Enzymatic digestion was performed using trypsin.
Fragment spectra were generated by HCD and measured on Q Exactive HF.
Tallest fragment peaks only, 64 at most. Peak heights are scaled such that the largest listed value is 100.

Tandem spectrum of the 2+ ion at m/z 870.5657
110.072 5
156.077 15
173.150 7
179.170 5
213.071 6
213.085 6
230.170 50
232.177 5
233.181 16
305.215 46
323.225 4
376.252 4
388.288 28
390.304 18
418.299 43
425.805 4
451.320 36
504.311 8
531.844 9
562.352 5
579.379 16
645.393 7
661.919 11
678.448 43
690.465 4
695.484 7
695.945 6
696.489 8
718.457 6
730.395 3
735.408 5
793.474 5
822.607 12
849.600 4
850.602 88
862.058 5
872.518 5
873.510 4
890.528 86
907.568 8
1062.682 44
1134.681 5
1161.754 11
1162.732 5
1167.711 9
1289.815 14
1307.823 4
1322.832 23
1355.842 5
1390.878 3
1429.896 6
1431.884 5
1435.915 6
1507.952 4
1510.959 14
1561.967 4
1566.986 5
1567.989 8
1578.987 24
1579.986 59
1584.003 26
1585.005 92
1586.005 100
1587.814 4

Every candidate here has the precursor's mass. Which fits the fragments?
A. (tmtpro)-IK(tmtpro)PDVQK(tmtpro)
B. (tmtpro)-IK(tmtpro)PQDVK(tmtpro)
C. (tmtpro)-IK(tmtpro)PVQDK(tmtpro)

Candidate A: (tmtpro)-IK(tmtpro)PDVQK(tmtpro). Totals of matched b and y ions: 13 for A, 8 for B and 8 for C.

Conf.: 99%
Assigned peaks:
  305.215 tag ion
  390.304 a1
  418.299 b1
  451.320 y1
  531.844 b4 2+
  562.352 y2-NH3
  579.379 y2
  645.393 internal-K(tmtpro)PD
  661.919 y6 2+
  678.448 y3
  793.474 y4
  822.607 a2
  850.602 b2
  862.058 p-NH3 2+
  872.518 y5-H2O
  873.510 y5-NH3
  890.528 y5
  1062.682 b4
  1161.754 b5
  1289.815 b6
  1322.832 y6